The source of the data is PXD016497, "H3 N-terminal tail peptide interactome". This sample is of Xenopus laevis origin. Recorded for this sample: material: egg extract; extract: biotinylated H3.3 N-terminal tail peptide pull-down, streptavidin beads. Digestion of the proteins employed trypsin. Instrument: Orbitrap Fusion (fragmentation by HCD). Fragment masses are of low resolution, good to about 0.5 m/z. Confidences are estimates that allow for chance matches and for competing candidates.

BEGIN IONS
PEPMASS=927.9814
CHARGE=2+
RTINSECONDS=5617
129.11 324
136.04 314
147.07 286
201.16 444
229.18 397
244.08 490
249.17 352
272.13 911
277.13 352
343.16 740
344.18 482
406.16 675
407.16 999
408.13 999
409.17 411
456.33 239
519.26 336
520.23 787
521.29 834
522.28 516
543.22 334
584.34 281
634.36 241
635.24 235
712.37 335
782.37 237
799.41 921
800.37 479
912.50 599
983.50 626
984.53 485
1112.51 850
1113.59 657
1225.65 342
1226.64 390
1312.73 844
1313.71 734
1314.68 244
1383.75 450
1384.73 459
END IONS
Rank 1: DLDQASLEAISQQLAPR - 99%
Formula: C78H131N23O29; Calculated mass: 1853.9483 Da; Intensity explained: 55%; Bond coverage: 13 of 16; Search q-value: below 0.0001
Ion assignments:
201.16 → a(2)
229.18 → b(2)
272.13 → y(2)
343.16 → y(3)
456.33 → y(4)
543.22 → b(5)
584.34 → y(5)
712.37 → y(6)
782.37 → y(7)-NH3
799.41 → y(7)
800.37 → y(7) M+1
912.50 → y(8)
983.50 → y(9)
984.53 → y(9) M+1
1112.51 → y(10)
1113.59 → y(10) M+1
1225.65 → y(11)
1312.73 → y(12)
1313.71 → y(12) M+1
1383.75 → y(13)
1384.73 → y(13) M+1